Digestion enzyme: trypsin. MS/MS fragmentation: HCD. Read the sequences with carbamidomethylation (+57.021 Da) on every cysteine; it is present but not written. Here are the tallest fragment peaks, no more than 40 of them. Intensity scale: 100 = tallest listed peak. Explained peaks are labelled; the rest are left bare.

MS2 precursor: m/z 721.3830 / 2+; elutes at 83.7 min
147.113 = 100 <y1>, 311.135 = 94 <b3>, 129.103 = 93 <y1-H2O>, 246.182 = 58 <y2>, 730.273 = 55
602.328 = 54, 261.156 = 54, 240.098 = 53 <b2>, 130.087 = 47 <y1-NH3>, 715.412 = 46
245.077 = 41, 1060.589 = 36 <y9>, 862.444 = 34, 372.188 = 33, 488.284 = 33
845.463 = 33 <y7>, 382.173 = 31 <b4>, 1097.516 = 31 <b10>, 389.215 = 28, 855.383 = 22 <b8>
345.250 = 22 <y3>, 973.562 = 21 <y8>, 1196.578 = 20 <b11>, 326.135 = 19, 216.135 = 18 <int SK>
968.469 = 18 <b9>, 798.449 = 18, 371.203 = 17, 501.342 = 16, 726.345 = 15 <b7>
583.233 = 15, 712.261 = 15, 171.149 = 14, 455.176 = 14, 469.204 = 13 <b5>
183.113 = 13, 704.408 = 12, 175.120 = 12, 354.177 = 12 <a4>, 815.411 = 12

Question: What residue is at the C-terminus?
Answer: That is lysine (K).

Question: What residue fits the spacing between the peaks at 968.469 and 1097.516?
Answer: Here the gap is 129.047, a match for glutamate (E) with its residue mass of 129.043.

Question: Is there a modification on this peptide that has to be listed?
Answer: Yes, the peptide is modified: cyclisation to pyroglutamate on the N-terminus.

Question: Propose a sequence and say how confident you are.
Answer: [Gln->pyro-Glu]-QQAASKEELEVVK (99%)

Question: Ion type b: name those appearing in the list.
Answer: b2, b3, b4, b5, b7, b8, b9, b10 and b11.